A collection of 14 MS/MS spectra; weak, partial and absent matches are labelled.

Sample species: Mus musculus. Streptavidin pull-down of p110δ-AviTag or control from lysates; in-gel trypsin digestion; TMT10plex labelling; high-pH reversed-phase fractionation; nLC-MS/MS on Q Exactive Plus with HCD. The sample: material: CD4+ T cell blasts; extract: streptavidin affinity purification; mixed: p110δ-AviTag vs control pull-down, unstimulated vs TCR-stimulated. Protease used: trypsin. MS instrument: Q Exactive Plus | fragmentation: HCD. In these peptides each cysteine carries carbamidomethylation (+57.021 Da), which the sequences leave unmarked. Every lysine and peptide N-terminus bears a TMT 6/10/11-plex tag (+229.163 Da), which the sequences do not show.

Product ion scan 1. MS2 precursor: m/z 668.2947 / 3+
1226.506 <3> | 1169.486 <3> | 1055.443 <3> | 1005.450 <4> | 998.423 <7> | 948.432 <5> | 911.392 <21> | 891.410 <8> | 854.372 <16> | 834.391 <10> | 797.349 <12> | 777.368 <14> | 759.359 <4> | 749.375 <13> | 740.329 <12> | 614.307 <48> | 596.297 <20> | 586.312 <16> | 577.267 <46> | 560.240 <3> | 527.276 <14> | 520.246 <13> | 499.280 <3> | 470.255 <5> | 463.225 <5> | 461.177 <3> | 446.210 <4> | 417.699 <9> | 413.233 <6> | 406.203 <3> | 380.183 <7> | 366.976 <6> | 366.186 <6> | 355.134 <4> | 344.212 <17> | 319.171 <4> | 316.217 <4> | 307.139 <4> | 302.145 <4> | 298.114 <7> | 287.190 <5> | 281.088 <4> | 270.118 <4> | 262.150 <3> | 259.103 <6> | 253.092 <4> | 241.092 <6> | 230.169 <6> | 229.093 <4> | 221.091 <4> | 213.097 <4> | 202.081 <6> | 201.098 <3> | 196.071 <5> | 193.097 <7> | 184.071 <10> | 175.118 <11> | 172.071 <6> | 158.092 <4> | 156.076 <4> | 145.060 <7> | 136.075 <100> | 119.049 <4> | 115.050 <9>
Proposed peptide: GGS[Dehydrated]GGSYGGGGSGGGYGGGSGSR
Match probability: 90%
Competing matches: none
Protein match: Keratin, type I cytoskeletal 9 (KRT9, P35527); Taxon: Homo sapiens
Explained peaks: 115.05 -> GG internal, 136.08 -> immonium Y, 145.06 -> GS internal, 158.09 -> y1-NH3, 172.07 -> GGG internal, 175.12 -> y1, 184.07 -> GS[Dehydrated]G internal, 193.10 -> YG-CO internal, 202.08 -> GGS internal, 221.09 -> YG internal, 229.09 -> GGGG internal, 230.17 -> whole tag, 241.09 -> GS[Dehydrated]GG internal, 259.10 -> GGGS internal, 262.15 -> y2, 287.19 -> b1, 302.15 -> y3-NH3, 316.22 -> a2, 319.17 -> y3, 344.21 -> b2, 406.20 -> y4, 413.23 -> b3, 463.23 -> y5, 470.26 -> b4, 499.28 -> a5, 520.25 -> y6, 527.28 -> b5, 560.24 -> y7-NH3, 577.27 -> y7, 586.31 -> a6, 596.30 -> b6-H2O, 614.31 -> b6, 740.33 -> y8, 749.38 -> a7, 759.36 -> b7-H2O, 777.37 -> b7, 797.35 -> y9, 834.39 -> b8, 854.37 -> y10, 891.41 -> b9, 911.39 -> y11, 948.43 -> b10, 998.42 -> y12, 1005.45 -> b11, 1055.44 -> y13, 1169.49 -> y15, 1226.51 -> y16

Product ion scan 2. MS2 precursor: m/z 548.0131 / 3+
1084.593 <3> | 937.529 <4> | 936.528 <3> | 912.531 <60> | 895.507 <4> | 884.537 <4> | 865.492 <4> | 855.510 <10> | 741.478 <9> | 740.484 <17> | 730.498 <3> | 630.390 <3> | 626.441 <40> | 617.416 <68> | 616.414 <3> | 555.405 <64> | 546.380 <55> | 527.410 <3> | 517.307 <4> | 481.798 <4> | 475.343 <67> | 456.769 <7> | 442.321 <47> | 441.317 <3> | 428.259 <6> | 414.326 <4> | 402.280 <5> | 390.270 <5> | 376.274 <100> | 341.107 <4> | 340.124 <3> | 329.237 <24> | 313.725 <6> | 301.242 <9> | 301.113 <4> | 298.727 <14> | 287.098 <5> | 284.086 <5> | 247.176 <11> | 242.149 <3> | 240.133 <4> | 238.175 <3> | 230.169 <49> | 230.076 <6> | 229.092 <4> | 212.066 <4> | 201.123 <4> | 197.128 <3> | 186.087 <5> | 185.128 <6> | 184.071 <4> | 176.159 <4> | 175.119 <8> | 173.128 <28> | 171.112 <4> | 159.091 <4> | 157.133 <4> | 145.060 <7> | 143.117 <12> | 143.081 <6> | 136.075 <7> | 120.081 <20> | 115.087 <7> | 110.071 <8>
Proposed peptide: VLIANN[Deamidated]GIAAVK
Match probability: 95%
Competing matches: none
Explained peaks: 115.09 -> AA-CO internal, 143.08 -> AA internal, 143.12 -> GI-CO internal, 157.13 -> IA-CO internal, 171.11 -> GI internal, 185.13 -> IA internal, 186.09 -> AN internal, 230.08 -> NN[Deamidated] internal, 230.17 -> whole tag, 238.18 -> y2²⁺, 242.15 -> GIA internal, 287.10 -> NN[Deamidated]G internal, 301.11 -> ANN[Deamidated] internal, 301.24 -> a1, 329.24 -> b1, 376.27 -> y1, 414.33 -> a2, 442.32 -> b2, 475.34 -> y2, 527.41 -> a3, 546.38 -> y3, 555.41 -> b3, 617.42 -> y4, 626.44 -> b4, 730.50 -> y5, 740.48 -> b5, 855.51 -> b6, 884.54 -> a7, 895.51 -> b7-NH3, 912.53 -> b7

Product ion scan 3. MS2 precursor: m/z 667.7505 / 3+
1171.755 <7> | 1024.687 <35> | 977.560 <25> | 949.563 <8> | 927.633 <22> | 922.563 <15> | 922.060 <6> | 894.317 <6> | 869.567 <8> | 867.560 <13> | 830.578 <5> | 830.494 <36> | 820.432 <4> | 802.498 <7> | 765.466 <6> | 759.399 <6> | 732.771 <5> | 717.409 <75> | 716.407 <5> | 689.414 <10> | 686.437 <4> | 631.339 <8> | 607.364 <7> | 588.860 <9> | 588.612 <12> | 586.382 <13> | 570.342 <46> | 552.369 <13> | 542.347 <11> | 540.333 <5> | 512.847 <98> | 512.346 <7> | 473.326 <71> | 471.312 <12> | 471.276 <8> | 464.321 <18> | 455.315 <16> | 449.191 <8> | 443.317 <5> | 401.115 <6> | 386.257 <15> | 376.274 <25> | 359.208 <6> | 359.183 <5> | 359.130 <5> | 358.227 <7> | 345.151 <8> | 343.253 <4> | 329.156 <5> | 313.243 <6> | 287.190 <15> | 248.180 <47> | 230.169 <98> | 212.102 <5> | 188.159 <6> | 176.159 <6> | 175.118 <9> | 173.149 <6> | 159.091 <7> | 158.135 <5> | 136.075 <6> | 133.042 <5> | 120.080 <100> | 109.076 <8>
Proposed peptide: GPSVFLFPPKPK
Match probability: 90%
Competing matches: GPSVFIFPPKPK (prob. 10%)
These differ only by I and L, which have the same mass.
Peptide ends: one end was not made by the enzyme
Explained peaks, assuming the first: 120.08 -> immonium F, 230.17 -> whole tag, 287.19 -> b1, 376.27 -> y1, 455.32 -> y2-H2O, 464.32 -> y4²⁺, 471.28 -> b3, 473.33 -> y2, 512.85 -> y5²⁺, 542.35 -> a4, 552.37 -> PPK internal, 570.34 -> b4, 586.38 -> y6²⁺, 689.41 -> a5, 717.41 -> b5, 802.50 -> a6, 830.49 -> b6, 830.58 -> y3, 927.63 -> y4, 949.56 -> a7, 977.56 -> b7, 1024.69 -> y5, 1171.76 -> y6

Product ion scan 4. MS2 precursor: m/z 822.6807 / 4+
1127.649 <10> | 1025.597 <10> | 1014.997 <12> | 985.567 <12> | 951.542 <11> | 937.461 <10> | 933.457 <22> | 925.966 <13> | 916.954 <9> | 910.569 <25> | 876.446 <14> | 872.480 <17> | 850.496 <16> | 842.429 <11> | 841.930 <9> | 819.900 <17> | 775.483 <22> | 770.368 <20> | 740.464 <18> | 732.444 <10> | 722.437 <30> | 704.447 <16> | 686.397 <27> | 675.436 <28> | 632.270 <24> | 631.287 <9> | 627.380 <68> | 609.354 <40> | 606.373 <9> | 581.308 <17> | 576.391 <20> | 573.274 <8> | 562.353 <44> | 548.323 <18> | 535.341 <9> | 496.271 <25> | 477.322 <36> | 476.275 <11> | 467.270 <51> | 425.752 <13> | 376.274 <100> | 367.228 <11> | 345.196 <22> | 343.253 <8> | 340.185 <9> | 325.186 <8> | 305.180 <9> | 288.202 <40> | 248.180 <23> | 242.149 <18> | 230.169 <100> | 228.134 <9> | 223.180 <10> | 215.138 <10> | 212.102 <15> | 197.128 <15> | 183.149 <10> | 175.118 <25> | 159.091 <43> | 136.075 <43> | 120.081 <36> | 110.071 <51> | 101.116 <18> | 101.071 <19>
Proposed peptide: EENKSDM[Dioxidation]NTVLNYIFSHAQVTK
Match probability: 85%
Competing matches: anything else (prob. 15%)
Protein match: Acetyl-CoA carboxylase 1 (Acaca, Q5SWU9); Taxon: Mus musculus
Explained peaks: 101.07 -> immonium Q, 110.07 -> immonium H, 120.08 -> immonium F, 136.08 -> immonium Y, 230.17 -> whole tag, 376.27 -> y1, 477.32 -> y2, 576.39 -> y3, 581.31 -> b6²⁺, 704.45 -> y4, 770.37 -> b9²⁺, 775.48 -> y5, 819.90 -> b10²⁺, 876.45 -> b11²⁺, 933.46 -> b12²⁺, 1015.00 -> b13²⁺

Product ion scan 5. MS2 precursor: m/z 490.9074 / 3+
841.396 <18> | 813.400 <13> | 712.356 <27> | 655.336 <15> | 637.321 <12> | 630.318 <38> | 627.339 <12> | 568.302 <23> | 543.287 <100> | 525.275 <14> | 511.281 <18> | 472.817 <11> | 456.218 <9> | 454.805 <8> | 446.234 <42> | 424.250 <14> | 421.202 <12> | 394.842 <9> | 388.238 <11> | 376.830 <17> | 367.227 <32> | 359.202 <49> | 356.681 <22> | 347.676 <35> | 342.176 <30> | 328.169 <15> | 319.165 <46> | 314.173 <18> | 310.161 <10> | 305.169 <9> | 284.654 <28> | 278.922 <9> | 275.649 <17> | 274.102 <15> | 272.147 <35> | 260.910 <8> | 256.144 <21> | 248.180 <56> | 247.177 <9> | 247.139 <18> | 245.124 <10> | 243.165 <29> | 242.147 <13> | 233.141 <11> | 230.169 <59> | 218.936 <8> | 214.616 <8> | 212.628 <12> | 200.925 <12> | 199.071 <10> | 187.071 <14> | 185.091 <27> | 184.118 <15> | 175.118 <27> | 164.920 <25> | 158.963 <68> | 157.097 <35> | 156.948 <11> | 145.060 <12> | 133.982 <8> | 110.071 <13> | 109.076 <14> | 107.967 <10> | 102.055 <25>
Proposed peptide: HGSGSGQ[Deamidated]SPSPSR
Match probability: 99%
Competing matches: none
Protein match: Hornerin (HRNR, Q86YZ3); Taxon: Homo sapiens
Explained peaks: 110.07 -> immonium H, 145.06 -> GS internal, 157.10 -> SP-CO internal, 175.12 -> y1, 184.12 -> b1²⁺, 185.09 -> SP internal, 187.07 -> GQ[Deamidated] internal, 212.63 -> b2²⁺, 214.62 -> y4-H2O²⁺, 230.17 -> whole tag, 245.12 -> y2-NH3, 247.14 -> b3-H2O²⁺, 256.14 -> b3²⁺, 272.15 -> y5²⁺, 274.10 -> SGQ[Deamidated] internal, 275.65 -> b4-H2O²⁺, 284.65 -> b4²⁺, 319.17 -> b5-H2O²⁺, 328.17 -> b5²⁺, 342.18 -> y3-NH3, 347.68 -> b6-H2O²⁺, 356.68 -> b6²⁺, 359.20 -> y3, 367.23 -> b1, 421.20 -> b7²⁺, 424.25 -> b2, 446.23 -> y4, 511.28 -> b3, 525.28 -> y5-H2O, 543.29 -> y5, 568.30 -> b4, 627.34 -> a5, 630.32 -> y6, 637.32 -> b5-H2O, 655.34 -> b5, 712.36 -> b6, 813.40 -> a7, 841.40 -> b7

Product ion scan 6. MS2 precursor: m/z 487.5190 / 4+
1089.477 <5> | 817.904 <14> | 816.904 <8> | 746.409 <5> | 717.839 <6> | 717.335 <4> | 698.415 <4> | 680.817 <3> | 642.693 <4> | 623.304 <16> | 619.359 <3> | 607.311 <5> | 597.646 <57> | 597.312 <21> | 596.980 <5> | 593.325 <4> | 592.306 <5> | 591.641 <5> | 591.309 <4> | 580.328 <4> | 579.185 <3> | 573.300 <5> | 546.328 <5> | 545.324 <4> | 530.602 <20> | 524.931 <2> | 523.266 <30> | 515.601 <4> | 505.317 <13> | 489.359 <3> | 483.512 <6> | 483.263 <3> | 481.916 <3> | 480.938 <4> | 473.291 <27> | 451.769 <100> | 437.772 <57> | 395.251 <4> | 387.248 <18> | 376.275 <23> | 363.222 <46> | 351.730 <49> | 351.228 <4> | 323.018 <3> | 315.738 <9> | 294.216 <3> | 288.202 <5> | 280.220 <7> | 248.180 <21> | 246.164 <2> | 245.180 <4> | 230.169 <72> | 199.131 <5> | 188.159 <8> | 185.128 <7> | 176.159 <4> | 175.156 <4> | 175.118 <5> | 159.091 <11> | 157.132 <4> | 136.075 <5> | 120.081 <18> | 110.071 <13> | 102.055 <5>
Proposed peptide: unidentified

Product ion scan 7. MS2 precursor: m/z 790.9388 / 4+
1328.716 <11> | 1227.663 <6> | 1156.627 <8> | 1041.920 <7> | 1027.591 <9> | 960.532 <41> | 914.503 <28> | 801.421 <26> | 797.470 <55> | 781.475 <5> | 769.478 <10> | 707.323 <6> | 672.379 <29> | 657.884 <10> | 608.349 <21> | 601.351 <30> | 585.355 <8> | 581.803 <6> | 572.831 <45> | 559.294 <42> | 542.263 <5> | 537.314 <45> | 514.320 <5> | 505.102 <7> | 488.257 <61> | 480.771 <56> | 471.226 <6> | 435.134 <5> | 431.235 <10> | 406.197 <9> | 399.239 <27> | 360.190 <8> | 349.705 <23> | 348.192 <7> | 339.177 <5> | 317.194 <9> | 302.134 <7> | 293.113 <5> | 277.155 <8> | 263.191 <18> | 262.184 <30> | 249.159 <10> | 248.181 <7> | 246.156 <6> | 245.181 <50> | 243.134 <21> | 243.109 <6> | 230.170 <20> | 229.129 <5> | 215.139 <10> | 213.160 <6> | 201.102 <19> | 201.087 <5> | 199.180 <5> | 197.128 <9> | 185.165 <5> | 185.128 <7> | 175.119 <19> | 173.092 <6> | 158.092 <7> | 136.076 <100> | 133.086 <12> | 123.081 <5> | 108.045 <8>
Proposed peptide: VGAGAP[Oxidation]VYLAAVLEYLTAEILELAGNAAR
Match probability: 65%
Competing matches: anything else (prob. 35%)
Explained peaks: 136.08 -> immonium Y, 158.09 -> y1-NH3, 173.09 -> TA internal, 175.12 -> y1, 185.13 -> LA internal, 185.17 -> VL-CO internal, 197.13 -> LT-H2O internal, 201.09 -> AE internal, 213.16 -> VL internal, 215.14 -> LT internal, 229.13 -> y2-NH3, 230.17 -> whole tag, 243.11 -> AGN internal, 243.13 -> LE internal, 246.16 -> y2, 249.16 -> YL-CO internal, 277.16 -> YL internal, 293.11 -> EY internal, 302.13 -> TAE internal, 317.19 -> y3, 348.19 -> YLA internal, 406.20 -> LEY internal, 431.24 -> y4, 471.23 -> y5-NH3, 488.26 -> y5, 514.32 -> b4, 542.26 -> y6-NH3, 559.29 -> y6, 585.36 -> b5, 672.38 -> y7, 769.48 -> a7, 797.47 -> b7, 801.42 -> y8, 914.50 -> y9, 960.53 -> b8, 1027.59 -> y10, 1156.63 -> y11, 1227.66 -> y12, 1328.72 -> y13

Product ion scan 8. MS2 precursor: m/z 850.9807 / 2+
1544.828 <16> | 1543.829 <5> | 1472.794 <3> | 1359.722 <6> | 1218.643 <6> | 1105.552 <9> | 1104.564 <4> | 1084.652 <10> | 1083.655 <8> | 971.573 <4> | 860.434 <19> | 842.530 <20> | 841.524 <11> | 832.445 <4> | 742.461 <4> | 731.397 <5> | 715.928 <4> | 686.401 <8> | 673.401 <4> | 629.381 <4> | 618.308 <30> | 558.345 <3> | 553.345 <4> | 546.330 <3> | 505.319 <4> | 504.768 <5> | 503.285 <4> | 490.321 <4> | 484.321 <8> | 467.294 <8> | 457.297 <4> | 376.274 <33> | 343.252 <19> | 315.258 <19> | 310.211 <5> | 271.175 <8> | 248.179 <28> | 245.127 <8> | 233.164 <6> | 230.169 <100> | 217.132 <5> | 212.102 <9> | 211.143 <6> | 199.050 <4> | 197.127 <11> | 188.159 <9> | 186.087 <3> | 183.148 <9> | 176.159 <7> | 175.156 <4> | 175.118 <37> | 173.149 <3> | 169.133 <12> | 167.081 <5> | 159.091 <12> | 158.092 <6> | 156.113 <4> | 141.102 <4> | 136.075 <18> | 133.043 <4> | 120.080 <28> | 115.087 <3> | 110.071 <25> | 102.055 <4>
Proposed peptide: LCDIQ[Deamidated]PFLPVLR
Match probability: 99%
Competing matches: none
Explained peaks: 120.08 -> immonium F, 133.04 -> immonium C(cam), 158.09 -> y1-NH3, 175.12 -> y1, 230.17 -> whole tag, 271.18 -> y2-NH3, 310.21 -> LPV internal, 315.26 -> a1, 343.25 -> b1, 467.29 -> y4-NH3, 484.32 -> y4, 503.29 -> b2, 618.31 -> b3, 731.40 -> b4, 832.45 -> a5, 841.52 -> y7, 860.43 -> b5, 1083.66 -> y9, 1084.65 -> y9 13C, 1104.56 -> b7

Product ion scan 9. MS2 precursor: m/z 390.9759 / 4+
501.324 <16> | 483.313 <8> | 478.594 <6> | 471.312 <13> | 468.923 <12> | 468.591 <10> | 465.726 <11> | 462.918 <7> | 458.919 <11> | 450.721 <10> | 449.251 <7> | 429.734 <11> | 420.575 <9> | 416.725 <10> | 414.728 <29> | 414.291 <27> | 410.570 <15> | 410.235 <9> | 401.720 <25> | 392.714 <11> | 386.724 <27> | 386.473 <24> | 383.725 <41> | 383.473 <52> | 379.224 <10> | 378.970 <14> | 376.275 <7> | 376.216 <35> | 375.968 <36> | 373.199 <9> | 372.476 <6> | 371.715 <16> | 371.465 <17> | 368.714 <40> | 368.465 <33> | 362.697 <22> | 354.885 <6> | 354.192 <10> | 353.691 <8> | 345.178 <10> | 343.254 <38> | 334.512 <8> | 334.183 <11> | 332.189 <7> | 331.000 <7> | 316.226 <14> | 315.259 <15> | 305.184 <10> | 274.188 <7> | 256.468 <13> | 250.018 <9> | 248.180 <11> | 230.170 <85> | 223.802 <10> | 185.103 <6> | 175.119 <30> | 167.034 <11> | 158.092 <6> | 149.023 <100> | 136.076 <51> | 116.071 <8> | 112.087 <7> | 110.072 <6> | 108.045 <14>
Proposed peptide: LASYLDKVR and a potassium ion in place of a proton (+37.956 Da), position not fixed by the fragments
Match probability: 90%
Competing matches: none
Explained peaks: 112.09 -> immonium R-NH3, 136.08 -> immonium Y, 158.09 -> y1-NH3, 175.12 -> y1, 230.17 -> whole tag, 274.19 -> y2, 315.26 -> a1, 316.23 -> y3²⁺, 343.25 -> b1, 354.19 -> y6³⁺, 386.47 -> precursor-H2O⁴⁺, 386.72 -> precursor-NH3⁴⁺, 392.71 -> y4²⁺, 414.29 -> b2, 483.31 -> b3-H2O, 501.32 -> b3

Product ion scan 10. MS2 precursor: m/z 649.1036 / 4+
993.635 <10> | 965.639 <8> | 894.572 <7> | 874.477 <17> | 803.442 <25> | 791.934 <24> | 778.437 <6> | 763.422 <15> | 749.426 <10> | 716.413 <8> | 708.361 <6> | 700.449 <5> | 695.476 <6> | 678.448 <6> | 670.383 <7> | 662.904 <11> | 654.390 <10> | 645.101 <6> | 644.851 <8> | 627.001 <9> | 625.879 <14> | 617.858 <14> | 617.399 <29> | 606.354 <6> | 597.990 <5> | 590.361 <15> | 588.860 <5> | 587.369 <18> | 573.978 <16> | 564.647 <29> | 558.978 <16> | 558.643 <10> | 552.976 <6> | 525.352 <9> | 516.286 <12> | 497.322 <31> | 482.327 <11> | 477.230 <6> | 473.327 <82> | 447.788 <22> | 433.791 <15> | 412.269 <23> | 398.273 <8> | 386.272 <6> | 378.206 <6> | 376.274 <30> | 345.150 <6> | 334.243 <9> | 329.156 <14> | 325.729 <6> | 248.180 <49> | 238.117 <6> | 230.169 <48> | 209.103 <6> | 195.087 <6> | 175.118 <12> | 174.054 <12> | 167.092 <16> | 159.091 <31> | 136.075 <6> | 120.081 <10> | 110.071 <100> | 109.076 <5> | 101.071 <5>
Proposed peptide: RIPVQAVWAGW[Dioxidation]GHASENPK
Match probability: 85%
Competing matches: anything else (prob. 15%)
Explained peaks: 101.07 -> immonium Q, 110.07 -> immonium H, 159.09 -> immonium W, 167.09 -> GH-CO internal, 195.09 -> GH internal, 209.10 -> HA internal, 230.17 -> whole tag, 376.27 -> y1, 386.27 -> b1, 412.27 -> b5²⁺, 447.79 -> b6²⁺, 473.33 -> y2, 482.33 -> b2-NH3, 497.32 -> b7²⁺, 573.98 -> b13³⁺, 587.37 -> y3, 590.36 -> b8²⁺, 625.88 -> b9²⁺, 644.85 -> precursor-NH3⁴⁺, 645.10 -> precursor-NH3⁴⁺ 13C, 654.39 -> b10²⁺, 678.45 -> b4-NH3, 695.48 -> b4, 716.41 -> y4, 763.42 -> b11²⁺, 791.93 -> b12²⁺, 803.44 -> y5, 874.48 -> y6, 894.57 -> b6, 965.64 -> a7, 993.64 -> b7

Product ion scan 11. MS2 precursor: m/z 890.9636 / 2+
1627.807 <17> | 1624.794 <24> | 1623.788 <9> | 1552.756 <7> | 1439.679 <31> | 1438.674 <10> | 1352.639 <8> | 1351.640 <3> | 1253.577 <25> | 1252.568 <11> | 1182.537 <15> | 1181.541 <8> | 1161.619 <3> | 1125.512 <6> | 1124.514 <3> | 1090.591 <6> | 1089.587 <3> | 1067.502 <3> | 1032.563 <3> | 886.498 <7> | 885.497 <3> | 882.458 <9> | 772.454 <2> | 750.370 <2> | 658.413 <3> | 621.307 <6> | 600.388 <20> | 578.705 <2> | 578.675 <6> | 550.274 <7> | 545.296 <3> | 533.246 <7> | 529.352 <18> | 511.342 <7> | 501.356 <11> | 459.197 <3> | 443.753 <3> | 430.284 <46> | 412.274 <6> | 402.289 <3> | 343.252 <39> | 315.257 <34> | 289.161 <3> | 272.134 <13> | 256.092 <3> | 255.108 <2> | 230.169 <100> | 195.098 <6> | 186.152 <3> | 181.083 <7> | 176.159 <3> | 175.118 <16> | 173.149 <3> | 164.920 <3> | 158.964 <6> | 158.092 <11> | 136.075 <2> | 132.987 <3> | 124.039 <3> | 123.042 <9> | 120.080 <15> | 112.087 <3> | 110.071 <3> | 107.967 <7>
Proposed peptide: ISVAGGGGGFGAAGGFGGR
Match probability: 99%
Competing matches: none
Protein match: Keratin, type II cytoskeletal 2 epidermal (KRT2, P35908); Taxon: Homo sapiens; Peptide ends: one end was not made by the enzyme
Explained peaks: 112.09 -> immonium R-NH3, 120.08 -> immonium F, 158.09 -> y1-NH3, 175.12 -> y1, 230.17 -> whole tag, 272.13 -> y3-NH3, 289.16 -> y3, 315.26 -> a1, 343.25 -> b1, 402.29 -> a2, 412.27 -> b2-H2O, 430.28 -> b2, 501.36 -> a3, 511.34 -> b3-H2O, 529.35 -> b3, 533.25 -> y6-NH3, 550.27 -> y6, 600.39 -> b4, 621.31 -> y7, 882.46 -> precursor-NH3²⁺, 885.50 -> b9, 1032.56 -> b10, 1067.50 -> y13, 1089.59 -> b11, 1124.51 -> y14, 1181.54 -> y15, 1252.57 -> y16, 1351.64 -> y17, 1438.67 -> y18

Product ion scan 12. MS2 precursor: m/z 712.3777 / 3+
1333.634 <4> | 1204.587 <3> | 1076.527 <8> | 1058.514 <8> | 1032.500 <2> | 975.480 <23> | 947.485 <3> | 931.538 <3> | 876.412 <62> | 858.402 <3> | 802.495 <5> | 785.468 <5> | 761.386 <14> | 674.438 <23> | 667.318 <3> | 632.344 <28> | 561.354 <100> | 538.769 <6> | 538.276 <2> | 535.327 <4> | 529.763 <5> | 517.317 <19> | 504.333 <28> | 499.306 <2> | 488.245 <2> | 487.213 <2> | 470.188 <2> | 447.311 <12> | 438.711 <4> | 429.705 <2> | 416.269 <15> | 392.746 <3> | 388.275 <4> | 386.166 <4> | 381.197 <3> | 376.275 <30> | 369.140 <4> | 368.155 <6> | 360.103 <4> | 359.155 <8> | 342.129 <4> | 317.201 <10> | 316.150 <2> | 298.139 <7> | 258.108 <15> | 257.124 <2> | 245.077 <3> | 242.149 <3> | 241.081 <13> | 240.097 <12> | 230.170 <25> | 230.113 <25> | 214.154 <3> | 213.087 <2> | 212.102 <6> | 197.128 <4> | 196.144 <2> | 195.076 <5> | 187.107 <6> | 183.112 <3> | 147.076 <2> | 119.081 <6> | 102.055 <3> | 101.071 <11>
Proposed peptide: SVTN[Deamidated]EDVTQEQLGGAK
Match probability: 99%
Competing matches: none
Protein match: Propionyl-CoA carboxylase beta chain, mitochondrial (Pccb, Q99MN9); Taxon: Mus musculus
Explained peaks: 101.07 -> immonium Q, 102.06 -> immonium E, 212.10 -> TQ-H2O internal, 214.15 -> QL-CO internal, 230.11 -> TQ internal, 230.17 -> whole tag, 240.10 -> QE-H2O internal, 242.15 -> QL internal, 245.08 -> N[Deamidated]E internal, 258.11 -> QE internal, 298.14 -> VTN[Deamidated]-H2O internal, 316.15 -> VTN[Deamidated] internal, 317.20 -> b1, 359.16 -> TQE internal, 360.10 -> N[Deamidated]ED internal, 368.16 -> QEQ-H2O internal, 376.28 -> y1, 386.17 -> QEQ internal, 388.28 -> a2, 416.27 -> b2, 447.31 -> y2, 487.21 -> TQEQ internal, 499.31 -> b3-H2O, 504.33 -> y3, 517.32 -> b3, 561.35 -> y4, 632.34 -> b4, 674.44 -> y5, 761.39 -> b5, 785.47 -> y6-NH3, 802.50 -> y6, 858.40 -> b6-H2O, 876.41 -> b6, 931.54 -> y7, 947.49 -> a7, 975.48 -> b7, 1058.51 -> b8-H2O, 1076.53 -> b8, 1204.59 -> b9, 1333.63 -> b10

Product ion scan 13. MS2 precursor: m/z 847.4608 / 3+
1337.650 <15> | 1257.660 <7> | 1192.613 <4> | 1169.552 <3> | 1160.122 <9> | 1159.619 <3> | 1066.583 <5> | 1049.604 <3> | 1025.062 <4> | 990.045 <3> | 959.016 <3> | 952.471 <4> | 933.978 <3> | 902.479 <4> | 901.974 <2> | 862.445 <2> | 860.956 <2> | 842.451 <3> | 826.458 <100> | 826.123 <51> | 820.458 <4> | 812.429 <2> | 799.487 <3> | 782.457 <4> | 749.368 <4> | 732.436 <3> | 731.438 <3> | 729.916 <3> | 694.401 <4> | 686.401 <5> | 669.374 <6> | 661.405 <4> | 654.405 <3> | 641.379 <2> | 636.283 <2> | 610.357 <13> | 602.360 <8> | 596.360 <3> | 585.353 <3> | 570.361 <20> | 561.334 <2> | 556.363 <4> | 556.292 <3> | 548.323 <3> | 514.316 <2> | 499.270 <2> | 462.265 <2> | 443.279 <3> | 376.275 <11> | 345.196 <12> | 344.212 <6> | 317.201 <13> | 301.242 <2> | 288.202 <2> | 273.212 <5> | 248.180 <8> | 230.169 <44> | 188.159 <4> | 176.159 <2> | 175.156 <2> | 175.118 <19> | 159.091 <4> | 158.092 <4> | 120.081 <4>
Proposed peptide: DM[Oxidation]AGLLKPAACTM[Dioxidation]LVSSLR
Match probability: 90%
Competing matches: none
Explained peaks: 158.09 -> y1-NH3, 175.12 -> y1, 230.17 -> whole tag, 288.20 -> y2, 317.20 -> a1, 345.20 -> b1, 462.27 -> y4, 499.27 -> b3-CH4SO, 556.29 -> b4-CH4SO, 561.33 -> y5, 602.36 -> b7²⁺, 669.37 -> b5-CH4SO, 686.40 -> b9²⁺, 782.46 -> b6-CH4SO, 826.12 -> precursor-CH4SO³⁺, 826.46 -> precursor-CH4SO³⁺ 13C, 933.98 -> b13²⁺, 1025.06 -> y17²⁺, 1169.55 -> y10, 1337.65 -> y12

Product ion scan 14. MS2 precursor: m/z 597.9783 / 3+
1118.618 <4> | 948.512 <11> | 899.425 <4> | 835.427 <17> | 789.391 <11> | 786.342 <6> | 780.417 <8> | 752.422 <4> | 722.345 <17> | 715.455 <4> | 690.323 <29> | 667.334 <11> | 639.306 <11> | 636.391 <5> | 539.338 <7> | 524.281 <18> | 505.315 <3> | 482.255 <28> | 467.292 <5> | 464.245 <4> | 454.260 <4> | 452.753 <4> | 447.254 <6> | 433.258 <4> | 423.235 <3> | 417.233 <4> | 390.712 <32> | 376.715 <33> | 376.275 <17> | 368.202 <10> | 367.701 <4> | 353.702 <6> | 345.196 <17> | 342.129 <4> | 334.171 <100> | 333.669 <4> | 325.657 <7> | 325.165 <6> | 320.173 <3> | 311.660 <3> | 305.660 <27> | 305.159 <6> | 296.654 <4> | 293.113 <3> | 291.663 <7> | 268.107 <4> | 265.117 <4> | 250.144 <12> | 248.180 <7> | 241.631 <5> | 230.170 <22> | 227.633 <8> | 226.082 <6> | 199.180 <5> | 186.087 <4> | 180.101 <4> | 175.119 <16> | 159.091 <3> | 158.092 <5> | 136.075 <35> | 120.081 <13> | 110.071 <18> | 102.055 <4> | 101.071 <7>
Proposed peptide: N[Deamidated]HQGLLLM[Oxidation]DTTFR
Match probability: 99%
Competing matches: none
Explained peaks: 101.07 -> immonium Q, 110.07 -> immonium H, 120.08 -> immonium F, 158.09 -> y1-NH3, 175.12 -> y1, 186.09 -> QG internal, 230.17 -> whole tag, 241.63 -> b2²⁺, 296.65 -> b3-H2O²⁺, 305.16 -> y2-NH3, 305.66 -> b3²⁺, 325.17 -> b4-H2O²⁺, 325.66 -> b4-NH3²⁺, 334.17 -> b4²⁺, 345.20 -> b1, 390.71 -> b5²⁺, 423.24 -> y3, 447.25 -> b6²⁺, 454.26 -> a2, 464.25 -> b2-H2O, 482.26 -> b2, 524.28 -> y4, 639.31 -> y5, 667.33 -> b4, 722.35 -> y6-CH4SO, 752.42 -> a5, 780.42 -> b5, 786.34 -> y6, 835.43 -> y7-CH4SO, 899.43 -> y7, 948.51 -> y8-CH4SO, 1118.62 -> y10-CH4SO